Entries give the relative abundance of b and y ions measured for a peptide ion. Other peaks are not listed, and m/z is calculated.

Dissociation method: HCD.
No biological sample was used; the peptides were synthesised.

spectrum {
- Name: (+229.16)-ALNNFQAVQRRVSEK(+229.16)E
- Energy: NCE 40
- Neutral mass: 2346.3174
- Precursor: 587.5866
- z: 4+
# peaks
148.0604[4] = y1,
301.2073[45] = b1,
326.1924[2] = y6^3+,
414.2914[44] = b2,
453.9351[1] = y9^3+,
477.6141[3] = y10^3+,
488.7849[8] = y6^2+,
505.3183[17] = y2,
509.9617[6] = b11^3+,
520.3003[2] = y11^3+,
528.3343[74] = b3,
566.8354[3] = y7^2+,
569.3231[5] = y12^3+,
607.3374[5] = y13^3+,
615.0094[5] = b14^3+,
630.8647[2] = y8^2+,
634.3609[6] = y3,
642.3773[100] = b4,
645.3517[5] = y14^3+,
680.3989[5] = y9^2+,
683.0464[12] = y15^3+,
686.3884[7] = b10^2+,
715.9175[9] = y10^2+,
721.3929[17] = y4,
764.4389[2] = b11^2+,
779.9468[9] = y11^2+,
789.4457[17] = b5,
820.4614[9] = y5,
853.4810[3] = y12^2+,
910.5024[2] = y13^2+,
917.5042[4] = b6,
922.0104[3] = b14^2+,
967.5239[3] = y14^2+
}

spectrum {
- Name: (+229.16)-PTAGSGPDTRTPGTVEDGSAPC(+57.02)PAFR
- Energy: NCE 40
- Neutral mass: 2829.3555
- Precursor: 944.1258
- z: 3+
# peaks
175.1190[37] = y1,
322.1874[4] = y2,
428.2707[16] = b2,
453.2185[8] = y8^2+,
490.2773[17] = y4,
499.3078[16] = b3,
556.3292[15] = b4,
585.3093[7] = b10^2+,
643.3613[15] = b5,
700.3827[19] = b6,
747.3607[28] = y6,
763.3940[7] = b14^2+,
818.3978[7] = y7,
912.4624[73] = b8,
934.9630[20] = b17^2+,
959.9575[67] = y18^2+,
962.4512[100] = y9,
1006.9897[13] = b19^2+,
1077.4781[14] = y10,
1206.5208[14] = y11,
1305.5892[10] = y12,
1560.7111[17] = y15
}

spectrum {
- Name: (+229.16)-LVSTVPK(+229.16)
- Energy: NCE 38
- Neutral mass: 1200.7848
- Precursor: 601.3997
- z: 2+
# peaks
343.2543[36] = b1,
376.2757[15] = y1,
442.3227[14] = b2,
473.3285[100] = y2,
529.3547[7] = b3,
572.3969[5] = y3,
630.4024[15] = b4,
673.4446[4] = y4,
729.4708[21] = b5,
760.4766[10] = y5
}

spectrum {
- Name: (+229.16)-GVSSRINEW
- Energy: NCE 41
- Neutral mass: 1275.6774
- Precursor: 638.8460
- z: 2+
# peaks
205.0972[37] = y1,
287.1917[57] = b1,
358.7163[50] = b5^2+,
386.2601[97] = b2,
472.2798[43] = b7^2+,
473.2921[100] = b3,
536.8011[37] = b8^2+,
560.3242[83] = b4,
717.3679[7] = y5,
804.3999[30] = y6,
829.5093[10] = b6,
891.4319[40] = y7,
990.5003[20] = y8
}

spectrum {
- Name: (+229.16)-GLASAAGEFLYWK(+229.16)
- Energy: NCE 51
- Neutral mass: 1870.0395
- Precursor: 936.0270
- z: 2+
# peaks
287.1917[100] = b1,
376.2757[23] = y1,
400.2757[72] = b2,
471.3128[60] = b3,
558.3448[62] = b4,
562.3550[10] = y2,
629.3820[37] = b5,
700.4191[20] = b6,
725.4184[3] = y3,
757.4406[23] = b7,
886.4832[19] = b8,
1033.5516[2] = b9
}

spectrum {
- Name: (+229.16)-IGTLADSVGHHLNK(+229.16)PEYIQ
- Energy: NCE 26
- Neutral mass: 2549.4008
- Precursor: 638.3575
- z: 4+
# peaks
147.0764[61] = y1,
260.1605[18] = y2,
423.2238[2] = y3,
501.3234[11] = b3,
515.6176[4] = b13^3+,
555.3088[2] = y12^3+,
584.3195[5] = y13^3+,
590.8298[4] = b10^2+,
614.4075[21] = b4,
617.3557[5] = y8^2+,
634.7036[63] = b14^3+,
646.3408[4] = y15^3+,
649.3192[14] = y5,
659.3593[7] = b11^2+,
685.4446[7] = b5,
685.8851[4] = y9^2+,
710.0687[25] = b16^3+,
715.9013[5] = b12^2+,
717.7180[2] = y17^3+,
754.4146[4] = y10^2+,
764.4232[93] = b17^3+,
782.9253[18] = y11^2+,
800.4716[9] = b6,
802.1178[100] = b18^3+,
832.4595[5] = y12^2+,
875.9755[5] = y13^2+,
887.5035[5] = b7,
933.4890[7] = y14^2+,
969.0076[5] = y15^2+
}

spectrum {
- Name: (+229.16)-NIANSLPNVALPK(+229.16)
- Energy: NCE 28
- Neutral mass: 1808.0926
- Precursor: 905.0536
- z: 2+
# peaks
344.2131[7] = b1,
376.2757[3] = y1,
457.2972[12] = b2,
473.3285[100] = y2,
528.3343[10] = b3,
586.4125[13] = y3,
642.3773[7] = b4,
657.4497[10] = y4,
729.4092[12] = b5,
756.5181[2] = y5,
842.4933[38] = b6,
870.5610[1] = y6,
967.6138[26] = y7,
1053.5890[2] = b8,
1080.6979[2] = y8,
1152.6575[4] = b9,
1167.7299[2] = y9,
1223.6946[6] = b10,
1281.7728[2] = y10,
1336.7786[12] = b11,
1352.8099[2] = y11
}

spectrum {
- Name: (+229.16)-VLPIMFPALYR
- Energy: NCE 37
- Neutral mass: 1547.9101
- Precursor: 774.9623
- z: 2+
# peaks
175.1190[22] = y1,
329.2386[95] = b1,
338.1823[4] = y2,
442.3227[62] = b2,
451.2664[2] = y3,
539.3754[4] = b3,
619.3562[14] = y5,
652.4595[17] = b4,
766.4246[9] = y6,
783.5000[27] = b5,
897.4651[14] = y7,
930.5684[20] = b6,
1010.5492[6] = y8,
1098.6583[6] = b8,
1107.6019[100] = y9,
1211.7423[2] = b9,
1220.6860[42] = y10,
1374.8057[3] = b10
}

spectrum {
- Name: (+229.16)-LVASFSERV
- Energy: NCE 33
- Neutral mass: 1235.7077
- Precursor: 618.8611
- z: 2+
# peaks
118.0863[5] = y1,
274.1874[52] = y2,
343.2543[100] = b1,
403.2299[5] = y3,
442.3227[57] = b2,
490.2620[6] = y4,
513.3598[31] = b3,
560.3217[98] = b8^2+,
600.3918[41] = b4,
637.3304[8] = y5,
724.3624[20] = y6,
747.4603[32] = b5,
795.3995[64] = y7,
834.4922[31] = b6,
894.4680[76] = y8,
963.5349[41] = b7
}

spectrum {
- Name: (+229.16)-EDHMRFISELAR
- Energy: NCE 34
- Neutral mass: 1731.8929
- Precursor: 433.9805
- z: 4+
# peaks
175.1190[57] = y1,
180.1237[6] = y3^2+,
246.1561[93] = y2,
300.1516[31] = b5^3+,
306.1530[21] = b3^2+,
349.1744[31] = b6^3+,
359.2401[100] = y3,
371.6732[3] = b4^2+,
386.8691[8] = b7^3+,
415.8798[17] = b8^3+,
420.5608[18] = y10^3+,
449.7238[81] = b5^2+,
458.8940[8] = b9^3+,
474.2397[82] = b2,
488.2827[56] = y4,
496.2878[19] = y8^2+,
523.2580[59] = b6^2+,
561.8080[63] = y9^2+,
575.3148[60] = y5,
579.8000[35] = b7^2+,
611.2986[12] = b3,
623.3160[30] = b8^2+,
630.3375[4] = y10^2+,
687.8510[39] = y11^2+,
742.3391[2] = b4,
744.3793[2] = b10^2+,
835.4672[4] = y7
}

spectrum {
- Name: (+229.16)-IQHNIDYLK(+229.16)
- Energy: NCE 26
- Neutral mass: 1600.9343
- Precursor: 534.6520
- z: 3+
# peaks
304.6895[14] = b3^2+,
326.7152[1] = y3^2+,
361.7110[100] = b4^2+,
376.2757[29] = y1,
418.2530[40] = b5^2+,
471.3128[8] = b2,
475.7665[75] = b6^2+,
489.3598[30] = y2,
557.2982[23] = b7^2+,
566.3217[2] = y7^2+,
608.3718[14] = b3,
613.8402[6] = b8^2+,
652.4232[33] = y3,
722.4147[5] = b4,
767.4501[61] = y4,
880.5341[15] = y5,
950.5257[2] = b6,
994.5771[3] = y6
}

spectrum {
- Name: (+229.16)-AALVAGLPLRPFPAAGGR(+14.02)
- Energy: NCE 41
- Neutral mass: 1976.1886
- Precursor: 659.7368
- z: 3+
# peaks
152.0924[3] = y3^2+,
189.1346[39] = y1,
223.1295[9] = y5^2+,
246.1561[4] = y2,
271.6559[3] = y6^2+,
301.2073[60] = b1,
303.1775[6] = y3,
372.2444[65] = b2,
374.2146[9] = y4,
393.7165[2] = y8^2+,
445.2518[5] = y5,
471.7670[3] = y9^2+,
485.3285[91] = b3,
542.3045[38] = y6,
576.8354[4] = y11^2+,
584.3969[60] = b4,
596.3924[2] = b10^2+,
655.4340[29] = b5,
661.8882[2] = y13^2+,
689.3729[8] = y7,
697.4068[6] = y14^2+,
712.4555[100] = b6,
718.4530[3] = b12^2+,
746.9410[3] = y15^2+,
786.4257[76] = y8,
802.4979[2] = b14^2+,
825.5396[30] = b7,
839.0016[3] = y17^2+,
895.0380[2] = b17^2+,
1035.6764[4] = b9,
1322.7692[2] = y13
}